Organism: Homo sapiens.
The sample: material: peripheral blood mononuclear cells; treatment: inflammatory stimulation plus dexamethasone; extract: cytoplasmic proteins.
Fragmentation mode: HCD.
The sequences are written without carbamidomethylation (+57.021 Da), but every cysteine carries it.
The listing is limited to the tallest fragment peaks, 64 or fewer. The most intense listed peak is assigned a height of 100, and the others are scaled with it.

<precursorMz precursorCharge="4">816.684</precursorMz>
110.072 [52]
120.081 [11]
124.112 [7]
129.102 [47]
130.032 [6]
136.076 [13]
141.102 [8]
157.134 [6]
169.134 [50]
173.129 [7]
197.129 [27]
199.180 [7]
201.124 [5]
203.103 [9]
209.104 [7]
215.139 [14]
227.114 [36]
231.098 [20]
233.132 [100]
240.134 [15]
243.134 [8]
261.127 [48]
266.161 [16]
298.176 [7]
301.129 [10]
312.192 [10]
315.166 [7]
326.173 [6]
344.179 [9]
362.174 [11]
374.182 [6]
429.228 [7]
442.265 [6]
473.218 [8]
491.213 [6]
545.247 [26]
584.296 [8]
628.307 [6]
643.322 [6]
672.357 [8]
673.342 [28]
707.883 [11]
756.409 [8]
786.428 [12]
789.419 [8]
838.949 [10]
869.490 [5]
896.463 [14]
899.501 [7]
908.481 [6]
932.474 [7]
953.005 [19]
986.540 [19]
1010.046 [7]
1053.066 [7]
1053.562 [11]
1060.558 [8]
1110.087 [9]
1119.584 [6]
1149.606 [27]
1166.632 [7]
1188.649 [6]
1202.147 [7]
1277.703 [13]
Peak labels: 227.114: y2 +HA, 374.182: y3 +F, 545.247: y5 +GN, 673.342: y6 +K, 786.428: y7 +I, 899.501: y8 +L, 986.540: y9 +S, 1149.606: y10 +Y, 1277.703: y11 +K, 707.883: y12++ +H, 789.419: y13++ +Y, 838.949: y14++ +V, 896.463: y15++ +D, 953.005: y16++ +I, 1053.066: y18++ +SI, 1110.087: y19++ +N, 1166.632: y20++ +L, 1202.147: y21++ +A, 261.127: b2 +M[Oxidation]L, 362.174: b3 +T, 491.213: b4 +E, 932.474: b8, 209.104: y2-H2O, 197.129: b2-CH4SO, 298.176: b3-CH4SO, 233.132: a2, 173.129: int SI-CO, 201.124: int SI, 203.103: int TE-CO, 215.139: int LT, 231.098: int TE, 243.134: int EL, 266.161: int HK, 301.129: int YH, 315.166: int LNS, 326.173: int LTE-H2O, 344.179: int LTE, 429.228: int YHK, 442.265: int LEKA, 110.072: imm(H), 120.081: imm(F), 136.076: imm(Y), 1053.562: y18++ isotope
Top candidate: M[Oxidation]LTELEKALNSIIDVYHKYSLIKGNFHA
Probability: 0.99
Competing matches: none
Observed mass: 3262.707 Da; Stretches of unproven order: M1-L2, L5-K7, S11-I12, G24-N25, H27-A28